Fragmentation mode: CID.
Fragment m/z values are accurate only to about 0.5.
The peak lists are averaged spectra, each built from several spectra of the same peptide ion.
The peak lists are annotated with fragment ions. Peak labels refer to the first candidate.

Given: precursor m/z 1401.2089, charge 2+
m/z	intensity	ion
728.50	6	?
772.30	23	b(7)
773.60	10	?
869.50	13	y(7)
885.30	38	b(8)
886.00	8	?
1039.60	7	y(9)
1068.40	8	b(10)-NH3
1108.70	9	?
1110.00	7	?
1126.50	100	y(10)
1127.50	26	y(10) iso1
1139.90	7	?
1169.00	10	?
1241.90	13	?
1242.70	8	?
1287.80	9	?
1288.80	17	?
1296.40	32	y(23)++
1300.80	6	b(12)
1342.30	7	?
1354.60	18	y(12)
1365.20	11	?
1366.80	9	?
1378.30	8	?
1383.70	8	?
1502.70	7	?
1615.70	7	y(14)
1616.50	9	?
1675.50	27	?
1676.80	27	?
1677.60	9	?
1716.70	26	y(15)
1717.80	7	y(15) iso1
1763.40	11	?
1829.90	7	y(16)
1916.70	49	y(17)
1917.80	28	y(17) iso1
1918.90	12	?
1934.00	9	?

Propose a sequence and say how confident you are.
1) Q(-17.03)VPQAQHISLTNFLDSGLYTSLTER, probability 0.99

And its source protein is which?
PTS system mannitol-specific EIICBA component (mtlA, P00550), residues 440 to 464.

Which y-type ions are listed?
y7, y9, y10, y12, y14, y15, y16, y17 and y23.